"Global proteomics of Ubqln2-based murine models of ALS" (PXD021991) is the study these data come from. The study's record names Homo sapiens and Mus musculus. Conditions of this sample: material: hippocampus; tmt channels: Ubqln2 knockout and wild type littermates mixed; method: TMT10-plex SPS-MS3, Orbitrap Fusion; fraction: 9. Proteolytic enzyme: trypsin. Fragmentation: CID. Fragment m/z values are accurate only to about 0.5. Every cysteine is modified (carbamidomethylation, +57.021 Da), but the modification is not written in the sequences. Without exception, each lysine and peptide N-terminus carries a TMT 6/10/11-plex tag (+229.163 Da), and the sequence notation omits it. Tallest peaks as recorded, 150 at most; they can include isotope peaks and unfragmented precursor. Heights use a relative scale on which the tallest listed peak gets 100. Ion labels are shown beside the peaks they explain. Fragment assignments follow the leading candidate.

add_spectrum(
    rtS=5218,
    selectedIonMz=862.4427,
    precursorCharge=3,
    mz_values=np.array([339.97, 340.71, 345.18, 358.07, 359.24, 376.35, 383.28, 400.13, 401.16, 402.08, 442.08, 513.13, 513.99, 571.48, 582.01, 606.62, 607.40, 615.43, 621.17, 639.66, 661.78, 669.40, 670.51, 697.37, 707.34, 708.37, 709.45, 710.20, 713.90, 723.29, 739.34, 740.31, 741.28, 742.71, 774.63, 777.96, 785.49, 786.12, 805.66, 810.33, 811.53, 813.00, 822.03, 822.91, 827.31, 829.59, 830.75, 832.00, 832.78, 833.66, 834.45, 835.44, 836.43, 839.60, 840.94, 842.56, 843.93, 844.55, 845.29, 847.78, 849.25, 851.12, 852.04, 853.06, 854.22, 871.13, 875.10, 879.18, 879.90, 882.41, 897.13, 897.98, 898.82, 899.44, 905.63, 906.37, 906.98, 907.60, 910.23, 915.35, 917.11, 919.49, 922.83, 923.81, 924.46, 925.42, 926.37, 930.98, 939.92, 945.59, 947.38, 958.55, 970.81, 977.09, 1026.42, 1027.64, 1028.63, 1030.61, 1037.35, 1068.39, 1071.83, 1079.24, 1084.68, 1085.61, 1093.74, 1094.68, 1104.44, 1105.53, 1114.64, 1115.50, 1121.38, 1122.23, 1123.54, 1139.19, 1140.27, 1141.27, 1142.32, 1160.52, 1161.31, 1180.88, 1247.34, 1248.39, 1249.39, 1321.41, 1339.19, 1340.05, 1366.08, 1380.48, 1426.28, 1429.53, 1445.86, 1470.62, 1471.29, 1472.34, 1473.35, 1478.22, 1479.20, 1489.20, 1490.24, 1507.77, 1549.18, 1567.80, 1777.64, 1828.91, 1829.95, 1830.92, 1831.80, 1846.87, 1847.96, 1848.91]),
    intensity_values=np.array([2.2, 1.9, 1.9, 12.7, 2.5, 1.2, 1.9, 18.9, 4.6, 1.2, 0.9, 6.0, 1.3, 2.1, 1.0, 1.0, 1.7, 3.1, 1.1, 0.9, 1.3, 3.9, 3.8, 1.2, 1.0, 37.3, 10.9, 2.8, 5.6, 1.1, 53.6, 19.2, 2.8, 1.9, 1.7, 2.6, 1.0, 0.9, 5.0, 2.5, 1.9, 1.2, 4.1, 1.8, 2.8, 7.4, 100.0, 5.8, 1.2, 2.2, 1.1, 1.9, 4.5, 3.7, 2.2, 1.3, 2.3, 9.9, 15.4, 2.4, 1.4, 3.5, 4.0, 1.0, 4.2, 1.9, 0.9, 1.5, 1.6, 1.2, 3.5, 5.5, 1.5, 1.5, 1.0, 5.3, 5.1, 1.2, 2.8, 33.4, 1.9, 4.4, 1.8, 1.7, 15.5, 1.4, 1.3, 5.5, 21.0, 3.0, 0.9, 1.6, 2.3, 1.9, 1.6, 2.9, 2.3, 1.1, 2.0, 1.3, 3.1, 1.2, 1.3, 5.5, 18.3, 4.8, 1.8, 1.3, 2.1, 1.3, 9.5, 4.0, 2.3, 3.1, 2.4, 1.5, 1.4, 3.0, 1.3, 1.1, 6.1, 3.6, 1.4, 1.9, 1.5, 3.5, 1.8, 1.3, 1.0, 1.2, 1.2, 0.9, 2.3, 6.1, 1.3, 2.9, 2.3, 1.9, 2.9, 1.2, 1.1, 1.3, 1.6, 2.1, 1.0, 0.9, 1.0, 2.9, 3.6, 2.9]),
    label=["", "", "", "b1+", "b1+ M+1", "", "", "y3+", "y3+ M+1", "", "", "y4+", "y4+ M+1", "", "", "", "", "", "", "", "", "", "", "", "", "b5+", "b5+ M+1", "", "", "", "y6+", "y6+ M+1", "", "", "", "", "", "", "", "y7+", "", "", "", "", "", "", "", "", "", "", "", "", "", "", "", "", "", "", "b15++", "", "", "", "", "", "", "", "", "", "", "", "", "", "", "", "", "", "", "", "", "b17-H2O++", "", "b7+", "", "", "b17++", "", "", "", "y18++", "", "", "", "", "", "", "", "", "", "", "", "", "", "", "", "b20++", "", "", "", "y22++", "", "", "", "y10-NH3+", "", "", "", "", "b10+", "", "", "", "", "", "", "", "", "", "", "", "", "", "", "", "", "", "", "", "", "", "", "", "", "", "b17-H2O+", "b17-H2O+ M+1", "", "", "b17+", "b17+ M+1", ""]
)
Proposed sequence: QPPGVPNGPSSPTNESAPELPQR
Reliability: 0.99
PTMs: only the fixed ones; Formula: C108[13C]4H178N31[15N]O38; Mass error: -0.8 ppm; Explained intensity: 42%